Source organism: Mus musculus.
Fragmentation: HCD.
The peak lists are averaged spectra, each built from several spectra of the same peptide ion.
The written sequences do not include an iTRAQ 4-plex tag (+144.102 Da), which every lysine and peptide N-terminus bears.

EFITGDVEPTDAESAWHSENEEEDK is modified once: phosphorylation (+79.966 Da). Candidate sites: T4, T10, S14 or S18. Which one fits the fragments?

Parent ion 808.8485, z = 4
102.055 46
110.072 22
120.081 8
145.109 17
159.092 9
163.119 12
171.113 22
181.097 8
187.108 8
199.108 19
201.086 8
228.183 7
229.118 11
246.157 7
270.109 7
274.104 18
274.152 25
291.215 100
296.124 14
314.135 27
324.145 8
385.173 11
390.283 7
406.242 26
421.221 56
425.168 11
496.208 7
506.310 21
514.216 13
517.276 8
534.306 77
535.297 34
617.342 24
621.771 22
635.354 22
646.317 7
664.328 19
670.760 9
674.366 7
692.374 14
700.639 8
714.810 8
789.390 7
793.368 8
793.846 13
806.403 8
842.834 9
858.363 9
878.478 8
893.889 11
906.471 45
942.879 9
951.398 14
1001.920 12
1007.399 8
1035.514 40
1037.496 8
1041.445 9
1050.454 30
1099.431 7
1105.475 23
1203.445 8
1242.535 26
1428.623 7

Judged by y9^2+ at 670.760 and y8 at 1203.445, the fit is to S18 and not to S14. The modification must be on S18, not on T10, to fit y9^2+ at 670.760, y12^2+ at 842.834 and y14^2+ at 942.879. S18, not T4, is consistent with b4 at 635.354, b7 at 906.471 and b8 at 1035.514. The site of modification is S18; the peptide is EFITGDVEPTDAESAWHS(ph)ENEEEDK.

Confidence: 99%
Identified fragments:
291.215 → y1
406.242 → y2
664.328 → y4
793.368 → y5
1203.445 → y8
670.760 → y9^2+
842.834 → y12^2+
942.879 → y14^2+
1099.431 → y17^2+
274.152 → b1
421.221 → b2
534.306 → b3
635.354 → b4
692.374 → b5
906.471 → b7
1035.514 → b8
517.276 → y3-H2O
646.317 → y4-H2O
1105.475 → y8-H3PO4
1242.535 → y9-H3PO4
621.771 → y9-H3PO4^2+
1428.623 → y10-H3PO4
714.810 → y10-H3PO4^2+
793.846 → y12-H3PO4^2+
858.363 → y13-H3PO4^2+
893.889 → y14-H3PO4^2+
951.398 → y15-H3PO4^2+
1001.920 → y16-H3PO4^2+
1050.454 → y17-H3PO4^2+
617.342 → b4-H2O
674.366 → b5-H2O
789.390 → b6-H2O
246.157 → a1
506.310 → a3
878.478 → a7
171.113 → int(PT-CO)
181.097 → int(PT-H2O)
199.108 → int(PT)
201.086 → int(AE)
229.118 → int(VE)
274.104 → int(TGD)
296.124 → int(PTD-H2O)
314.135 → int(PTD)
324.145 → int(WH)
385.173 → int(PTDA)
514.216 → int(PTDAE)
102.055 → imm. E
110.072 → imm. H
120.081 → imm. F
159.092 → imm. W
145.109 → tag ion